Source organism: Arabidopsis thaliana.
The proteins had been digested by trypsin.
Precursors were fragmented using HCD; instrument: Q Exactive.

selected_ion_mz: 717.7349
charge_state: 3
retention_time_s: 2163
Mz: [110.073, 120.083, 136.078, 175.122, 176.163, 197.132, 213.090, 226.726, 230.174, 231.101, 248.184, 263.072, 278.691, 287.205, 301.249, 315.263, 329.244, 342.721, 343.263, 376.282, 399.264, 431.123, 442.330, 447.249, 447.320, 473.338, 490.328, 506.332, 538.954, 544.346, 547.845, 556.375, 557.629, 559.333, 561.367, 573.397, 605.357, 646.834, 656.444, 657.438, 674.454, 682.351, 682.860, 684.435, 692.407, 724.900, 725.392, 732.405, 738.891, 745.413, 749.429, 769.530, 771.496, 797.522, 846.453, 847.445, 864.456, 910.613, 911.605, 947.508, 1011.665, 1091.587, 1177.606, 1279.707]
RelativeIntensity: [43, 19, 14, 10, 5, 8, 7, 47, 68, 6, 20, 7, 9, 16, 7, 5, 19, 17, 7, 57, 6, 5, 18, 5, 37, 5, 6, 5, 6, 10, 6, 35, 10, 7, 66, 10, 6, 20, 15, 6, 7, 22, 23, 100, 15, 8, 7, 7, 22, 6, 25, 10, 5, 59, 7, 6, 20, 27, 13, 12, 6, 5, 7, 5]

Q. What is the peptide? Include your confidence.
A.
* [TMT6plex]-VLNQLLTEM[Oxidation]DGMNAK[TMT6plex] (0.99)

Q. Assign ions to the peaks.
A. int TE-H2O at 213.090 | intact tag at 230.174 | int TE at 231.101 | int M[Oxidation]D at 263.072 | a(1) at 301.249 | b(1) at 329.244 | y(1) at 376.282 | b(2) at 442.330 | y(2) at 447.320 | b(3) at 556.375 | y(3) at 561.367 | a(4) at 656.444 | a(4) isotope at 657.438 | b(4) at 684.435 | y(4) at 692.407 | y(5)-NH3 at 732.405 | y(5) at 749.429 | a(5) at 769.530 | b(5) at 797.522 | y(6)-H2O at 846.453 | y(6)-H2O isotope at 847.445 | y(6) at 864.456 | b(6) at 910.613 | b(6) isotope at 911.605 | y(7)-CH4SO at 947.508 | b(7) at 1011.665 | y(9)-CH4SO at 1177.606

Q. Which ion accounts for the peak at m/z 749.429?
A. The peak at m/z 749.429 belongs to y(5), i.e. the last 5 residues (GMNAK), charge 1+.

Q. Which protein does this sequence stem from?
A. Cell division control protein 48 homolog A (CDC48A, P54609), residues 604 to 618 (shared; other genes: 7).